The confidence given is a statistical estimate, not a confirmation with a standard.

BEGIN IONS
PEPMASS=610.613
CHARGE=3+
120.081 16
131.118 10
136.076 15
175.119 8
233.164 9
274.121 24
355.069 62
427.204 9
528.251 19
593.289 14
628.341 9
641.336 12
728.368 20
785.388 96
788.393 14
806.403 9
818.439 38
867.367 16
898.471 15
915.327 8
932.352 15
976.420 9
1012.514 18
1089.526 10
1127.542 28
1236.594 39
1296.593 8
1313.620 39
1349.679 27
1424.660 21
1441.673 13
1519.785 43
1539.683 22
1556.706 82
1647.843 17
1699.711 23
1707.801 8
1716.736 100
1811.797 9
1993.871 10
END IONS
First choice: IC(cam)DQWDNLGSLTHS(fo)R (confidence 85%)
PTMs: carbamidomethylation on C2 and formylation on S14; Chemical formula: C76H116N24O27S; Calculated monoisotopic mass: 1828.8162 Da; Intensity explained: 60%; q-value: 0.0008; Taxon: Mus musculus; Neutral mass: 1828.817 Da
Peak labels: y1 175.119, b2 274.121, y3 427.204, y4 528.251, y5 641.336, y6 728.368, y7 785.388, y8 898.471, b7-17 915.327, b7 932.352, y9 1012.514, y10 1127.542, y11-17 1296.593, y11 1313.620, y12-17 1424.660, y12 1441.673, y13-17 1539.683, y13 1556.706, y14-17 1699.711, y14 1716.736

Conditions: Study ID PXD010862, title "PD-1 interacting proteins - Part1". The sample analysed here came from Mus musculus. Recorded for this sample: material: CD4+ effector T cells; extract: Strep-Tactin affinity purification of PD-1 complexes. Enzyme used for proteolysis: trypsin. What were the spectra measured on? Orbitrap Fusion Lumos. Charge deconvolution was applied to those fragments whose charge was readable.